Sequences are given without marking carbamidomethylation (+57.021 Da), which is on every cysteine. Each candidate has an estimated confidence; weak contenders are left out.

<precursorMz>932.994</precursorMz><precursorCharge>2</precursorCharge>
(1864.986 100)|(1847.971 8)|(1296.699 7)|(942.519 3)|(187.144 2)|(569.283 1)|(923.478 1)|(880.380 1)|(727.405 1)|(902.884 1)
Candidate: PWERPASVPIGQVWSR
Match probability: 60%
Measured neutral mass: 1863.973 Da
Assigned peaks: 569.283 b4, 923.478 b8, 942.519 y8, 1296.699 y12, 1864.986 precursor

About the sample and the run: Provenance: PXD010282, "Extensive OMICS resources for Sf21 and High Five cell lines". Species in the dataset: Spodoptera frugiperda and Trichoplusia ni. Sample conditions: strain: High Five; material: cells; extract: tryptic peptides, high pH reversed-phase prefractionated; method: MaxQuant Andromeda peak list, HCD FTMS. Protease: trypsin. The peak lists were processed by MaxQuant, which moves fragments of known charge to their 1+ m/z.